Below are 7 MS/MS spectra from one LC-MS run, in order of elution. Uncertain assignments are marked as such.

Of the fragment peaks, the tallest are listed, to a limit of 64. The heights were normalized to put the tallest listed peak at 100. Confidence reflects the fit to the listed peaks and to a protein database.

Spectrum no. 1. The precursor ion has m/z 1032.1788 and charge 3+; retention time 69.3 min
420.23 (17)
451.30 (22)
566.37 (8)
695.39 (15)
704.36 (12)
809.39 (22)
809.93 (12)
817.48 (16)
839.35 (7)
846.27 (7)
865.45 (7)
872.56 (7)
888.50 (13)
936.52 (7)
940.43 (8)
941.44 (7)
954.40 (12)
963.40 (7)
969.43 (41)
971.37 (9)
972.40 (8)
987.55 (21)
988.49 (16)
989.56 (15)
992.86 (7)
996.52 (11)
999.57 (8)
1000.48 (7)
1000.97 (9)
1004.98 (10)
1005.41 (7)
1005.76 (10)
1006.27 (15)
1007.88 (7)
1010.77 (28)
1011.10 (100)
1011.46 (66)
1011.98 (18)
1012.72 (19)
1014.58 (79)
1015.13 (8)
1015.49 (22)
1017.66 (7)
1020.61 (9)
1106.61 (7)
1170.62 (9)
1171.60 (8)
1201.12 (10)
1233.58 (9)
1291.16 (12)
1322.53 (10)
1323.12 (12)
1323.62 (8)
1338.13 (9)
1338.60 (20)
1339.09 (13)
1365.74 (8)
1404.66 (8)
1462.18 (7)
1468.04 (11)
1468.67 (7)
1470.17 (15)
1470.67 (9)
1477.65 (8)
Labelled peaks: 420.23: b1; 451.30: y1; 566.37: y2; 695.39: y3; 704.36: b4; 809.39: b12^2; 817.48: b5; 865.45: y12^2; 872.56: b14-H2O^2; 888.50: b6; 936.52: y5; 969.43: b7-H2O; 987.55: b7; 988.49: b7 isotope; 1170.62: y7; 1171.60: y7 isotope; 1233.58: b9-H2O; 1322.53: b21^2; 1338.60: y21^2; 1365.74: b10; 1477.65: y10
Proposed sequence: [TMTpro]-N[Deamidated]NVAIAVTYNHDGSYSM[Oxidation]QIEDK[TMTpro]
Chance of being right: 0.80
Other candidates: [TMTpro]-NN[Deamidated]VAIAVTYNHDGSYSM[Oxidation]QIEDK[TMTpro] (0.15)
Positional isomers that this scan does not fully resolve.
Observed mass: 3093.515 Da

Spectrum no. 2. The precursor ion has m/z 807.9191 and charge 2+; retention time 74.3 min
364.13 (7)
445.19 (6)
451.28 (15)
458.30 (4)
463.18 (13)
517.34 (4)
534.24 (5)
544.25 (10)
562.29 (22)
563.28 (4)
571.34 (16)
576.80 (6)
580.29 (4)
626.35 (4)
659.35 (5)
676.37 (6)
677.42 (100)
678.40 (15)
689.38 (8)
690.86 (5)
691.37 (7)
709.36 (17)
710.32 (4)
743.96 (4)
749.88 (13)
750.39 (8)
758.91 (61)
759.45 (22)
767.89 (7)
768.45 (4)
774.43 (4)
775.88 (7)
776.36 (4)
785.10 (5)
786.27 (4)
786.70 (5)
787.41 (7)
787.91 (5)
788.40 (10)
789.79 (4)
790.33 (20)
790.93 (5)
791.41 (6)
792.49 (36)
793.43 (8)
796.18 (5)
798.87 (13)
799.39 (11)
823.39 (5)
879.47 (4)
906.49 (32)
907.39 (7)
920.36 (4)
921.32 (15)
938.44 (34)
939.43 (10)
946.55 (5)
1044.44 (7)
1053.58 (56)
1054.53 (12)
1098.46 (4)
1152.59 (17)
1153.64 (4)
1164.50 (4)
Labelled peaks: 364.13: b3; 445.19: b4-H2O; 451.28: y1; 463.18: b4; 544.25: b5-H2O; 562.29: b5; 576.80: y7^2; 580.29: y2; 626.35: y8^2; 659.35: y3-H2O; 677.42: y3; 678.40: y3 isotope; 690.86: y9^2; 691.37: b6-H2O; 709.36: b6; 710.32: b6 isotope; 774.43: y4-H2O; 792.49: y4; 793.43: y4 isotope; 798.87: precursor-H2O^2; 823.39: b7; 906.49: y5; 907.39: y5 isotope; 920.36: b8-H2O; 921.32: b8-NH3; 938.44: b8; 939.43: b8 isotope; 1053.58: y6; 1054.53: y6 isotope; 1152.59: y7; 1153.64: y7 isotope; 1164.50: b10
Proposed sequence: SFEVVFNDPEK[TMTpro]
Chance of being right: 0.99
Modified residues: a TMTpro tag on K11
Error: -1.6 ppm
Observed mass: 1613.824 Da

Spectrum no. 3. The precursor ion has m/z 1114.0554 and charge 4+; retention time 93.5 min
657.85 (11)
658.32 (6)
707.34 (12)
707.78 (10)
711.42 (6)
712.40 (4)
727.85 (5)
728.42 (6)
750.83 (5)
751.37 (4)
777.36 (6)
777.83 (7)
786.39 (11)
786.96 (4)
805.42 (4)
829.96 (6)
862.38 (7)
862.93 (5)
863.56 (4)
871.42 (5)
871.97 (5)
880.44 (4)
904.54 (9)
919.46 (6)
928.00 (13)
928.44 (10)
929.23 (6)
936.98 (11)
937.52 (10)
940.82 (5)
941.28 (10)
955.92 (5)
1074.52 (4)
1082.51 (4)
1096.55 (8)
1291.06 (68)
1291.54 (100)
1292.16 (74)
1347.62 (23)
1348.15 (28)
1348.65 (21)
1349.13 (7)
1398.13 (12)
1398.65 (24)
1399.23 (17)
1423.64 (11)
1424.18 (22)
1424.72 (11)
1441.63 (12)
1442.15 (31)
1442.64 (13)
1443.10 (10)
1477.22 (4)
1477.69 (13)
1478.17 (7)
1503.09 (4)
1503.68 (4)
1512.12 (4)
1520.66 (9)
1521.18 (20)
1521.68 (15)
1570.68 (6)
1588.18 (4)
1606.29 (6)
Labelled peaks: 657.85: b9^2; 707.34: b10^2; 786.39: b12^2; 829.96: b13^2; 880.44: b14^2; 904.54: b5; 936.98: b15^2; 1291.06: y23^2; 1347.62: y12; 1398.65: y25^2; 1442.15: y26^2; 1477.69: y27^2; 1521.18: y28^2
Proposed sequence: VK[TMTpro]EENPEIAVSASTIPEQIQSLSVHDSQGPPNANEDYR
Chance of being right: 0.90
Modified residues: a TMTpro tag on K2
Error: -1.8 ppm
Observed mass: 4452.192 Da

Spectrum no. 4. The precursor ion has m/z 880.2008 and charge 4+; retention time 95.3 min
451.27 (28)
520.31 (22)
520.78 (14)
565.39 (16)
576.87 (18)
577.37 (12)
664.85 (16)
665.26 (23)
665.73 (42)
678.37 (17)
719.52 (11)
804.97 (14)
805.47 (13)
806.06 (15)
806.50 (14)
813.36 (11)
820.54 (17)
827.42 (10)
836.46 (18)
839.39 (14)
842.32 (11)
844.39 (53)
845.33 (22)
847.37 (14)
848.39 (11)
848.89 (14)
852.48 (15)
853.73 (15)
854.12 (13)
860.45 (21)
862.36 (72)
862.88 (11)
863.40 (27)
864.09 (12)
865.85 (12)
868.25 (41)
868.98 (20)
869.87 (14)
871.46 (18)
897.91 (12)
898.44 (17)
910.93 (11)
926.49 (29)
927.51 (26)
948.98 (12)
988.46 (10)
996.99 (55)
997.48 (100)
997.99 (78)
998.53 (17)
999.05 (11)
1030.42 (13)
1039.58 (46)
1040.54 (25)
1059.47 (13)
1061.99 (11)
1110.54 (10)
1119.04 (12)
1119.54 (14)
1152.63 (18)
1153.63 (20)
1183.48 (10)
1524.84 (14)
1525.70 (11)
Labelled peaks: 451.27: y1; 565.39: y2; 665.26: y15^3; 719.52: y4; 804.97: y11^2; 813.36: b4; 862.36: b12^2; 897.91: y13^2; 926.49: b5; 948.98: y14^2; 997.48: y15^2; 1039.58: b6; 1040.54: b6 isotope; 1119.04: y17^2; 1119.54: y7; 1152.63: b7; 1183.48: y18^2; 1524.84: b10 or b24-H2O^2
Proposed sequence: [TMTpro]-YEDTLLLEDQPTGENEM[Oxidation]VIMRPGNK[TMTpro] as its M+1 isotope
Chance of being right: 0.60
Other candidates: [TMTpro]-YEDTLLLEDQPTGEN[Deamidated]EM[Oxidation]VIMRPGNK[TMTpro] (0.25); [TMTpro]-YEDTLLLEDQPTGENEMVIM[Oxidation]RPGNK[TMTpro] as its M+1 isotope (0.10)
Observed mass: 3516.774 Da (M+1 peak)

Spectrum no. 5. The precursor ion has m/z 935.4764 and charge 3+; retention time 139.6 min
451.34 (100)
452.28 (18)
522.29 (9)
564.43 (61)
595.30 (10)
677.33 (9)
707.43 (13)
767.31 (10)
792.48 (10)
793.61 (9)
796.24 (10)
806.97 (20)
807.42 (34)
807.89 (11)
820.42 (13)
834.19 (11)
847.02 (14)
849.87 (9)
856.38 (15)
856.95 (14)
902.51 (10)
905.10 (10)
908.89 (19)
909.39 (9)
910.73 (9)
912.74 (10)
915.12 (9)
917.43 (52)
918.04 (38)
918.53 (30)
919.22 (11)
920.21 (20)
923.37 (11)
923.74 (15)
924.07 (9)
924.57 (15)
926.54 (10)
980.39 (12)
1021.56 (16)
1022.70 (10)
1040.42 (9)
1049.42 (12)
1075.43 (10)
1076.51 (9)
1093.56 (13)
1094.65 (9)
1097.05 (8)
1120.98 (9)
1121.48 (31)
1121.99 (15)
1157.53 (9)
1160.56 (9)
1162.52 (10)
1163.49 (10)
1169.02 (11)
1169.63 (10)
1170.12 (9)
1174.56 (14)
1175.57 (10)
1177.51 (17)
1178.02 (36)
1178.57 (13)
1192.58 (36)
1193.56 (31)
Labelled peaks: 451.34: y1; 452.28: y1 isotope; 564.43: y2; 792.48: y4; 807.42: y11^2; 856.95: b15^2 or y12^2; 980.39: b9; 1021.56: y6; 1022.70: y6 isotope; 1093.56: b10; 1094.65: b10 isotope; 1121.48: b20^2; 1174.56: b11-H2O; 1175.57: b11-H2O isotope; 1178.02: b21^2; 1192.58: b11; 1193.56: b11 isotope
Proposed sequence: SSTLFNNESLVYEDIANDDLLK[TMTpro]
Chance of being right: 0.90
Modified residues: a TMTpro tag on K22
Error: -0.5 ppm
Observed mass: 2803.407 Da

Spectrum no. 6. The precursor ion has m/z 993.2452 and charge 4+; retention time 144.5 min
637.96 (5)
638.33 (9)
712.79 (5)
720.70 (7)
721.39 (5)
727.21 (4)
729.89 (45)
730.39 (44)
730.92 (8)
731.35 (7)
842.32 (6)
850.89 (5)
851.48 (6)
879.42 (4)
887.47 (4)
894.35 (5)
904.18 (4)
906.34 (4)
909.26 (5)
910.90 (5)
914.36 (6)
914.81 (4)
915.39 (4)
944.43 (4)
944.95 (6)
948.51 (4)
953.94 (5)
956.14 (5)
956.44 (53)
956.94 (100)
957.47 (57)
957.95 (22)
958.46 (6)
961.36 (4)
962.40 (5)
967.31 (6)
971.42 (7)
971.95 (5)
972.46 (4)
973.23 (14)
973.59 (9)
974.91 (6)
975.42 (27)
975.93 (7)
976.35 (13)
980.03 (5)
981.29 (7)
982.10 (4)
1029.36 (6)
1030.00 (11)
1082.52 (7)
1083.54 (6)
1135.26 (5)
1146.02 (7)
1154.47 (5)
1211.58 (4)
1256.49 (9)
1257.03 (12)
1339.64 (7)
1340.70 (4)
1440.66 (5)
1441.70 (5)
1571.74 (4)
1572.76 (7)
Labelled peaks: 638.33: y14^3; 729.89: y10^2; 956.94: y14^2; 980.03: b14^2; 1082.52: b7; 1135.26: y17^2; 1211.58: b8; 1256.49: b19^2 or y19-H2O^2; 1339.64: b9; 1340.70: b9 isotope
Proposed sequence: [TMTpro]-LSFSDDIEQTMEEEVPQDIPPTELHFGEK[TMTpro] as its M+1 isotope
Chance of being right: 0.90
Modified residues: a TMTpro tag on the N-terminus and a TMTpro tag on K29
Observed mass: 3968.952 Da (M+1 peak)

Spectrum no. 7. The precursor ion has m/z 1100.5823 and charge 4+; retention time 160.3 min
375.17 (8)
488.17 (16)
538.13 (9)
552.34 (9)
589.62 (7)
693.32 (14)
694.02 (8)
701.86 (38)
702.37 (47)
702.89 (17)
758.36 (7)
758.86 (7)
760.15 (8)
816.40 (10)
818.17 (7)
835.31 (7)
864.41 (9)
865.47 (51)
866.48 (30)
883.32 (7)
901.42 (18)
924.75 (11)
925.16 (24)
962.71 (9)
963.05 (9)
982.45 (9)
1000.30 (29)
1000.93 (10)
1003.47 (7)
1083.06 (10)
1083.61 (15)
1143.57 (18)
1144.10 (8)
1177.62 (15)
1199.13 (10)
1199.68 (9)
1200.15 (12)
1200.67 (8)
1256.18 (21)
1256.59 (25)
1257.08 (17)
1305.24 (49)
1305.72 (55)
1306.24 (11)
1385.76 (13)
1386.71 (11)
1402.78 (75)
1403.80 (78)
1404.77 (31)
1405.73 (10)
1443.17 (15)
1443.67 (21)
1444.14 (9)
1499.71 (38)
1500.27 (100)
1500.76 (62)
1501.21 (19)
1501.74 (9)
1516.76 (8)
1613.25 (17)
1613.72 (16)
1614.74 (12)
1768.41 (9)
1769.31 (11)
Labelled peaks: 375.17: b3; 488.17: b4; 552.34: y2; 702.37: y10^2; 758.86: y11^2; 864.41: y18^3; 865.47: y5; 866.48: y5 isotope; 1305.72: y9; 1402.78: y10; 1403.80: y10 isotope; 1443.17: b24^2; 1499.71: b25^2; 1500.76: b14; 1613.72: b15; 1614.74: b15 isotope; 1768.41: b30^2
Proposed sequence: DQMLPEPISFEAAAIPVAEK[TMTpro]EEALLPEPDVPTDTK[TMTpro]
Chance of being right: 0.90
Modified residues: a TMTpro tag on K20 and a TMTpro tag on K35
Error: -1.2 ppm
Observed mass: 4398.300 Da

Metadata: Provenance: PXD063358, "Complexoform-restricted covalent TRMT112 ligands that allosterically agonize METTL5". Derived from Homo sapiens. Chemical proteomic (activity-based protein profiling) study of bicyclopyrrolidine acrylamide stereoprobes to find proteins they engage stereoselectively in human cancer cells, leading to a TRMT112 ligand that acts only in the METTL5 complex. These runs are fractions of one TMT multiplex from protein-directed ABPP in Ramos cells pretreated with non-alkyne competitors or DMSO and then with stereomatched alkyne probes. Digestion of the proteins employed trypsin. Peptides were fragmented with CID. Fragments were measured at unit resolution, so match them within 0.5 m/z.